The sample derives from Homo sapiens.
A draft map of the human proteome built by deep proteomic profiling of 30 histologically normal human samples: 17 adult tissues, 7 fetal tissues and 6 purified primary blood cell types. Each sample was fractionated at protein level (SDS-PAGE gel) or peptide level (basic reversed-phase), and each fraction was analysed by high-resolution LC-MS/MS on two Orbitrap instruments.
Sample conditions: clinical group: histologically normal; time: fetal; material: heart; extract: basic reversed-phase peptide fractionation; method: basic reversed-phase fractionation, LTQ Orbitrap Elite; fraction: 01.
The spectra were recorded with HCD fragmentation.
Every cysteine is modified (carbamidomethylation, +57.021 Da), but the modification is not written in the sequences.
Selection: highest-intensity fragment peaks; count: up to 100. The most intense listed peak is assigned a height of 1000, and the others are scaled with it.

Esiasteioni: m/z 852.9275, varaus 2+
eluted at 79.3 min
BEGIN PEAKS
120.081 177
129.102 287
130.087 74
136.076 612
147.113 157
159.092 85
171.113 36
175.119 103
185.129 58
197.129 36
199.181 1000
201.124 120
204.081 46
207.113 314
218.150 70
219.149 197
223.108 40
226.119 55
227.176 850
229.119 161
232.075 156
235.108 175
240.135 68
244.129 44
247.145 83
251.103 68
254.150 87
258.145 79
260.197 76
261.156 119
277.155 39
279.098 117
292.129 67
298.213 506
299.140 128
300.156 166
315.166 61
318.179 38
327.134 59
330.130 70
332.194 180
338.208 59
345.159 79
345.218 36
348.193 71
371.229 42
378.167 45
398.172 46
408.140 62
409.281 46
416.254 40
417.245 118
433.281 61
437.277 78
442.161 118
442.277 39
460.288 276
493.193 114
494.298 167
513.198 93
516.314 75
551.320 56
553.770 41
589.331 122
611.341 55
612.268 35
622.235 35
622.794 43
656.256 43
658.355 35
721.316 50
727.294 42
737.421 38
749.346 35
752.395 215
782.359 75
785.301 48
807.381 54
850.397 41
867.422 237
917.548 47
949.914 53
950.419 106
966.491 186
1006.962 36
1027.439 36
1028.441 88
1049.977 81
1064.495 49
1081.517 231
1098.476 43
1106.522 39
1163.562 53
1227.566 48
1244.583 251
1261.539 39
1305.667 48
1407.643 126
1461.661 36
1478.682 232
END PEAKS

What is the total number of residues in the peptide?
14 residues long.

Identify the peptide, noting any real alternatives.
- LIAYYDVDYEKNAK	confident

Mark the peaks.
147.113	y1
218.150	y2
332.194	y3
460.288	y4
589.331	y5
752.395	y6
867.422	y7
966.491	y8
1081.517	y9
1244.583	y10
622.794	y10++
1407.643	y11
1478.682	y12
227.176	b2
298.213	b3
129.102	y1-H2O
130.087	y1-NH3
201.124	y2-NH3
315.166	y3-NH3
442.277	y4-H2O
850.397	y7-NH3
1064.495	y9-NH3
1461.661	y12-NH3
1227.566	b10-H2O
199.181	a2
185.129	int(IA)
207.113	int(AY-CO)
235.108	int(AY)
240.135	int(EK-H2O)
251.103	int(YD-CO)
258.145	int(EK)
279.098	int(YD)
299.140	int(YY-CO)
327.134	int(YY)
330.130	int(DVD)
348.193	int(IAY)
378.167	int(YDV)
398.172	int(AYY)
408.140	int(DYE)
442.161	int(YYD)
493.193	int(YDVD)
513.198	int(AYYD)
136.076	immonium Y